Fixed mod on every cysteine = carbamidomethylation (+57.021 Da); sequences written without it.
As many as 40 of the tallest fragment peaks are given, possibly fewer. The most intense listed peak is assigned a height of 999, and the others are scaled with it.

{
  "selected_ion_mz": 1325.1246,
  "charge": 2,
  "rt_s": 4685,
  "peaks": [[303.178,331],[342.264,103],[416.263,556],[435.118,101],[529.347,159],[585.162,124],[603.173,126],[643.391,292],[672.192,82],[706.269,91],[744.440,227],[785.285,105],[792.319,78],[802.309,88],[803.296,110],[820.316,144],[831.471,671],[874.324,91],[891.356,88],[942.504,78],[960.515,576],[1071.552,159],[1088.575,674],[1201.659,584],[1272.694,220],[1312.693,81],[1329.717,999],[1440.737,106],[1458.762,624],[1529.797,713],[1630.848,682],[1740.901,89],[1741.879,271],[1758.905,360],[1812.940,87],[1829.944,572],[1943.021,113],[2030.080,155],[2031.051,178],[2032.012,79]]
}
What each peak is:
303.18  y2+
416.26  y3+
435.12  int. N[Deamidated]DGM[Oxidation]
529.35  y4+
603.17  b6-NH3+
643.39  y5+
744.44  y6+
792.32  a8+
802.31  b8-H2O+
803.30  b8-NH3+
820.32  b8+
831.47  y7+
874.32  b9-NH3+
891.36  b9+
942.50  y8-H2O+
960.52  y8+
1071.55  y9-NH3+
1088.58  y9+
1201.66  y10+
1272.69  y11+
1312.69  y12-NH3+
1329.72  y12+
1458.76  y13+
1529.80  y14+
1630.85  y15+
1740.90  y16-H2O+
1741.88  y16-NH3+
1758.91  y16+
1829.94  y17+
1943.02  y18+
Candidates, best first: {"NAN[Deamidated]DGM[Oxidation]SLAQTAEGALQESTNILQR": 0.55, "N[Deamidated]ANDGM[Oxidation]SLAQTAEGALQESTNILQR": 0.40}
From protein: Flagellin (fliC, Q884Y7) | Location: 67-91

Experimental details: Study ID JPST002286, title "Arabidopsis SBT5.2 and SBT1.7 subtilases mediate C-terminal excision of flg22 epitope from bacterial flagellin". Sample details: organism: Arabidopsis thaliana; strain: Columbia; material: submerged culture medium; genotype: wild type; medium: B5 liquid medium with 1% sucrose; extract: Lys-C/trypsin digest. Enzyme: trypsin. Recorded with HCD fragmentation (instrument: Q Exactive).